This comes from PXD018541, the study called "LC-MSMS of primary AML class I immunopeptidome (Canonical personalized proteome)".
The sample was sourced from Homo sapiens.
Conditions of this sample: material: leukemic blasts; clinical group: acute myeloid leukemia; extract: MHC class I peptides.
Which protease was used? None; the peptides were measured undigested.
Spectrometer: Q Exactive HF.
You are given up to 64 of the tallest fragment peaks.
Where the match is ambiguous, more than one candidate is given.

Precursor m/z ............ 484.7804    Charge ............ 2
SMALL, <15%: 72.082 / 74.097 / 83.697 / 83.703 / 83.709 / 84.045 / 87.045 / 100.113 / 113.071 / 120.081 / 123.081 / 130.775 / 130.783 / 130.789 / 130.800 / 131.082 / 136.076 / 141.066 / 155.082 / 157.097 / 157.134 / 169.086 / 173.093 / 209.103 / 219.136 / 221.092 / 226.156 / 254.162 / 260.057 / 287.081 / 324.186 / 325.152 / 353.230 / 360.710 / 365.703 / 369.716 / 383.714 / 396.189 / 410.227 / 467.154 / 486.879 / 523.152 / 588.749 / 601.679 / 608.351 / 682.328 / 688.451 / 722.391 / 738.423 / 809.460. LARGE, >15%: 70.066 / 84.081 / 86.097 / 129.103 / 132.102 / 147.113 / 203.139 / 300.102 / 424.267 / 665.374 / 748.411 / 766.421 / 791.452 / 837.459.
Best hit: RPVAPSGTAL [0.99]
PTMs: none
Calculated mass: 967.5451 Da
Mass error: +1.2 ppm
Organism: Homo sapiens
Ions assigned: 748.411 b8-H2O, 86.097 imm. L/I, 132.102 y1, 424.267 b4, 203.139 y2, 766.421 b8, 70.066 imm. P, 665.374 b7, 837.459 b9, 353.230 b3, 72.082 imm. V, 738.423 a8, 608.351 b6, 410.227 b9-H2O++, 809.460 a9, 173.093 int(TA), 383.714 b8++, 155.082 int(TA-H2O), 324.186 b7-H2O++, 254.162 b2